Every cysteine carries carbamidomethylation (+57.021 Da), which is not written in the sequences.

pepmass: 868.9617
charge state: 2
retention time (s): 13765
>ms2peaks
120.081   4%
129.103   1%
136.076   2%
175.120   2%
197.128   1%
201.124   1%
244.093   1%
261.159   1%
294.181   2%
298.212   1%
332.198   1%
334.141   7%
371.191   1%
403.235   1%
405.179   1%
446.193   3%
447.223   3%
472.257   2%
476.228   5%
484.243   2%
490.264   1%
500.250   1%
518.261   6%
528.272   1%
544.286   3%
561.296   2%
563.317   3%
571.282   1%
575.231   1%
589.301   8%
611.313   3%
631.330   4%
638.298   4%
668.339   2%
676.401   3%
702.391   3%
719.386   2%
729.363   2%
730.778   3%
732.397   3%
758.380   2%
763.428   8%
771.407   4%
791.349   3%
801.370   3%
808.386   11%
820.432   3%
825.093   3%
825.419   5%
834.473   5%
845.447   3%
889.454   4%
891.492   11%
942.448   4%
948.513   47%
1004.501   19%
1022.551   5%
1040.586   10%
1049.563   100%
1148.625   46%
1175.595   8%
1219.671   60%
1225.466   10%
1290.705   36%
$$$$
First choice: DAFLAAVTGGASLSSLTR
Estimated confidence: very high, 99%
Calculated mass: 1735.9105 Da | Precursor error: -0.9 ppm | Intensity explained: 71% | Bond coverage: 12 of 17 | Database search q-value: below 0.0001 | Neutral mass: 1735.909 Da | Order not fixed by the main ion series: D1-F3, S14-T17
Peak identities:
1049.563,y11+
1219.671,y13+
948.513,y10+
1148.625,y12+
1290.705,y14+
891.492,y9+
589.301,b6+
763.428,y7+
334.141,b3+
518.261,b5+
834.473,y8+
771.407,b8-H2O+
120.081,imm(F)
447.223,b4+
563.317,y5+
702.391,y15++
676.401,y6+
175.120,y1+
500.250,b5-H2O+
403.235,AFLA internal
201.124,VT internal
332.198,AFL internal
261.159,FL internal
490.264,a5+

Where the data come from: The study covers Homo sapiens and Toxoplasma gondii RH. Proteins were subjected to digestion with trypsin. Which instrument? Q Exactive HF.